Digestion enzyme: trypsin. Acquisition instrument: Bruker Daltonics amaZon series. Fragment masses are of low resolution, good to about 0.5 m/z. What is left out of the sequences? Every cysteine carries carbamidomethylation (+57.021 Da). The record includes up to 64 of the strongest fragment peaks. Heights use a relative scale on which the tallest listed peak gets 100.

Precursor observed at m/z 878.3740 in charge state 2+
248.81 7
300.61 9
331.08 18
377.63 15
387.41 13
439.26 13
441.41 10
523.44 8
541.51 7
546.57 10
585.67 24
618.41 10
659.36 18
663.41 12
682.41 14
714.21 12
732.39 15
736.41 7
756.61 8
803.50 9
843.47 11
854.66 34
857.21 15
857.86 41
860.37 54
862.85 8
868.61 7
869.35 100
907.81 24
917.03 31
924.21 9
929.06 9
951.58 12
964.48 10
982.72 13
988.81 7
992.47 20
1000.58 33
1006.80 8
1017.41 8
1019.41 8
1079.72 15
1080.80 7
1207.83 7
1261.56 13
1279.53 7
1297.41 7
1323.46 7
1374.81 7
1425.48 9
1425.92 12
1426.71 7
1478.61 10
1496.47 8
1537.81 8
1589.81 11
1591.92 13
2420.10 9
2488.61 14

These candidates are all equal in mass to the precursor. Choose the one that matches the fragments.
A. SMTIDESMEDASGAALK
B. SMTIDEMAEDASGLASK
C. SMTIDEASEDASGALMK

A. Looking at matched b and y ions, we get 10 for A, 4 for B and 5 for C.

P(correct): 0.99
Explained peaks:
869.35 → precursor-H2O²⁺
992.47 → y10
659.36 → b6-H2O
331.08 → y3
1079.72 → y11
732.39 → y8
843.47 → y9-H2O
1478.61 → b15-H2O
441.41 → y5-H2O
546.57 → y6
1425.48 → b14
1537.81 → y15
1496.47 → b15
1297.41 → b12
1080.80 → y11 isotope
1279.53 → b12-H2O
736.41 → a7
1323.46 → y13